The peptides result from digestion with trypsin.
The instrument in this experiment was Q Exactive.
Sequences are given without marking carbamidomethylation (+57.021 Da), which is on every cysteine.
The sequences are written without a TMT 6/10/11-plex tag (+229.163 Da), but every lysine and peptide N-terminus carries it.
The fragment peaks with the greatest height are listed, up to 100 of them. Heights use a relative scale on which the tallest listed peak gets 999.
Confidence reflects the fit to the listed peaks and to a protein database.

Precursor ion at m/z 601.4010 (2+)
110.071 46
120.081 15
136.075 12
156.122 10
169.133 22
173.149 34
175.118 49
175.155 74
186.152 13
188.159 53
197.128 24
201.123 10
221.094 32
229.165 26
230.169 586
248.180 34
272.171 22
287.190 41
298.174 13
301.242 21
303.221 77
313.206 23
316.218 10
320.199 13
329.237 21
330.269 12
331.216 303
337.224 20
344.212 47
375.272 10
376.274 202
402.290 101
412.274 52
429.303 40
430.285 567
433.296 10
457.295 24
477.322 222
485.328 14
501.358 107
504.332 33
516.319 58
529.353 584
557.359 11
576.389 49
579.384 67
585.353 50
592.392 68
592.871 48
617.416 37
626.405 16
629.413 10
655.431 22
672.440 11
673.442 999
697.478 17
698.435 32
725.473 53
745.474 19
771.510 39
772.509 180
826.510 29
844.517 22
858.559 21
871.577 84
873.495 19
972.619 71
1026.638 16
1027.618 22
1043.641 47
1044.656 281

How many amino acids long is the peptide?
Peptide length = 7 residues.

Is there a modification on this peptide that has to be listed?
No modifications to list.

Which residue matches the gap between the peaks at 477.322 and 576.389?
It works out to 99.067, which fits valine (V) (residue mass 99.068).

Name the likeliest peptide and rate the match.
- TVVPVTK	99%

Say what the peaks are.
376.27 (y1) | 477.32 (y2) | 576.39 (y3) | 673.44 (y4) | 337.22 (y4 2+) | 772.51 (y5) | 871.58 (y6) | 331.22 (b1) | 430.29 (b2) | 529.35 (b3) | 626.41 (b4) | 725.47 (b5) | 655.43 (y4-H2O) | 412.27 (b2-H2O) | 303.22 (a1) | 402.29 (a2) | 501.36 (a3) | 697.48 (a5) | 592.39 (parent-H2O 2+) | 169.13 (int. VP-CO) | 197.13 (int. VP) | 201.12 (int. VT) | 298.17 (int. PVT) | 230.17 (tag ion)

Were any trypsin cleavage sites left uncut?
The peptide contains none.